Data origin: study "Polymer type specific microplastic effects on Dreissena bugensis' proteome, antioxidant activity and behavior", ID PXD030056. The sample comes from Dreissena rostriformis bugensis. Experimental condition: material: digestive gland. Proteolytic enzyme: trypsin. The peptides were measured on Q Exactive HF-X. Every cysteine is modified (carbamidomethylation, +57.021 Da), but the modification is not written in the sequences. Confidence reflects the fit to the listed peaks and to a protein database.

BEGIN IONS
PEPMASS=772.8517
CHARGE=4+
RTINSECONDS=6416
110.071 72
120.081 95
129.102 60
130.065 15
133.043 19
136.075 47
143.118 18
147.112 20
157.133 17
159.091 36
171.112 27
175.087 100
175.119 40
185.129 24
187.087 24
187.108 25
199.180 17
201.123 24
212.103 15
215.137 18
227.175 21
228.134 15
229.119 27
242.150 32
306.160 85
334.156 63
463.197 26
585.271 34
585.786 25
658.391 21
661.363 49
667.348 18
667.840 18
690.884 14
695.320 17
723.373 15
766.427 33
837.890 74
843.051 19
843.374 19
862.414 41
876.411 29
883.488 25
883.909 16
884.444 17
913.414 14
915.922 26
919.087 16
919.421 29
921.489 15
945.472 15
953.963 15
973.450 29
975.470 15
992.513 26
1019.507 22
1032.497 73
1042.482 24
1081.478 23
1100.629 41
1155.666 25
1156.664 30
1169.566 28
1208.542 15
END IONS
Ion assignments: 175.12 -> y1, 658.39 -> y5, 975.47 -> y8, 1032.50 -> y9, 1169.57 -> y10, 837.89 -> y15^2, 973.45 -> y18^2, 843.05 -> y23^3, 919.09 -> y25^3, 334.16 -> b2, 463.20 -> b3, 306.16 -> a2, 110.07 -> imm(H), 120.08 -> imm(F), 136.08 -> imm(Y), 159.09 -> imm(W), 919.42 -> y25^3+i
Proposed peptide: FWEVISDEHGVDPTGSYHGDSDLQLER
Confidence: very likely, 90%
Calculated mass: 3087.3846 Da; Precursor mass error: -2.2 ppm; Precursor neutral mass: 3087.378 Da; Order not fixed by the main ion series: F1-W2, I5-H9, G10-D12, P13-Y17, D20-D22, L23-E26